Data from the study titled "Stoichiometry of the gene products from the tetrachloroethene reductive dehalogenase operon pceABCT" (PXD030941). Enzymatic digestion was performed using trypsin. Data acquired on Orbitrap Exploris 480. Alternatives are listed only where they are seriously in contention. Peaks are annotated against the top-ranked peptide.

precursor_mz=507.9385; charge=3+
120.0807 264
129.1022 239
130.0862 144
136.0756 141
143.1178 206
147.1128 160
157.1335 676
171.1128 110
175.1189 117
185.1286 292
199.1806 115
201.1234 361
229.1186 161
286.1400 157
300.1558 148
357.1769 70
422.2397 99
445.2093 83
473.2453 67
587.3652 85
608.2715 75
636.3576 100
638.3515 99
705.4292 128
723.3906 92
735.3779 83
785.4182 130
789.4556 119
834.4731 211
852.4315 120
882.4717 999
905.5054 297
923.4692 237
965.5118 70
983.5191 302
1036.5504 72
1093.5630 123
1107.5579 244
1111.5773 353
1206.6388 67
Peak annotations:
175.1189 → y1
636.3576 → y5
723.3906 → y6
852.4315 → y7
923.4692 → y8
1036.5504 → y9
171.1128 → b2
143.1178 → a2
Rank 1: GLSDLLAESPQVHR
Posterior probability: 99%
Modifications: none | Formula: C65H108N20O22 | Precursor mass error: -0.7 ppm | Cleavages seen: 7 of 13 | Stretches of unproven order: G1-L2, S3-L5, P10-H13